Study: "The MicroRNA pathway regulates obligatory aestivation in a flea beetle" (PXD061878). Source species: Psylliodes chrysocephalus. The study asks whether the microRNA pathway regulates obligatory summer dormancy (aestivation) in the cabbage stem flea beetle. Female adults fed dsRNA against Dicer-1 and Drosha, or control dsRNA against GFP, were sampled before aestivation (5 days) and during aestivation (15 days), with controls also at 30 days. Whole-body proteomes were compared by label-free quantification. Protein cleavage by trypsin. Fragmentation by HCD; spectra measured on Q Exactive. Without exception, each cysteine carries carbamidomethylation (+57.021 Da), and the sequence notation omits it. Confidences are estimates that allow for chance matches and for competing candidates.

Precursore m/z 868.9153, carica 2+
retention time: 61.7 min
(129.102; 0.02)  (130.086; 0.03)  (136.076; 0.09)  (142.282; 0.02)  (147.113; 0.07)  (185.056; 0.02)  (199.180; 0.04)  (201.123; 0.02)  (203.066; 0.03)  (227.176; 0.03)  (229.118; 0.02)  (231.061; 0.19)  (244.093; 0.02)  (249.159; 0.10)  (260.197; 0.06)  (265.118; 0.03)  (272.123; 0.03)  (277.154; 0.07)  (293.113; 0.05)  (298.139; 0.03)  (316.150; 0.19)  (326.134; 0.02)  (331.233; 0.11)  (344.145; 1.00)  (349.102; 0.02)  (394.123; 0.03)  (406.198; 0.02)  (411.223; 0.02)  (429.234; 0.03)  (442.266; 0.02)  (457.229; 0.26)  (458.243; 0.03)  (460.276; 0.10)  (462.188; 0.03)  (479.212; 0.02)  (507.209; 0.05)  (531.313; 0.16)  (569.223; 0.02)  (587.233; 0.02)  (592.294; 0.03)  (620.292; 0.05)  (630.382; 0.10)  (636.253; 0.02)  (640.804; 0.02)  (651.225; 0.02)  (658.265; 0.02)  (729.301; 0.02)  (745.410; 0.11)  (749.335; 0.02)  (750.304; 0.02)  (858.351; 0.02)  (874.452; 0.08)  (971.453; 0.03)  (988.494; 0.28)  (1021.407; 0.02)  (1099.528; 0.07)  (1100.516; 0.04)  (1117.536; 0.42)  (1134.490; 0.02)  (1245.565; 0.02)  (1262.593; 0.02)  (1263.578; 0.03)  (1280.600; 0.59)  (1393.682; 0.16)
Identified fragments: 147.113: y1, 260.197: y2, 331.233: y3, 460.276: y4, 531.313: y5, 630.382: y6, 745.410: y7, 874.452: y8, 988.494: y9, 1117.536: y10, 1280.600: y11, 640.804: y11^2, 1393.682: y12, 231.061: b2, 344.145: b3, 457.229: b4, 620.292: b5, 749.335: b6, 129.102: y1-18, 130.086: y1-17, 442.266: y4-18, 1099.528: y10-18, 1100.516: y10-17, 1262.593: y11-18, 1263.578: y11-17, 326.134: b3-18, 203.066: a2, 316.150: a3, 429.234: a4, 592.294: a5, 199.180: IL-28 internal, 201.123: DI-28 internal, 227.176: IL internal, 229.118: DI internal, 244.093: EN internal, 249.159: LY-28 internal, 265.118: YE-28 internal, 272.123: AEA internal, 277.154: LY internal, 293.113: YE internal, 406.198: LYE internal, 136.076: imm. Y
Best candidate: DDILYENEDVAEALK
ID confidence: secure
Other candidates: none close
Calculated mass: 1735.8152 Da | Error: +0.5 ppm | Share of listed intensity explained: 90% | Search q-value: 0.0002 | Source protein: Cytochrome b-c1 complex subunit 7 (PSYICH_LOCUS14193, A0A9P0GG24) | Taxon: Psylliodes chrysocephalus | Stretches of unproven order: none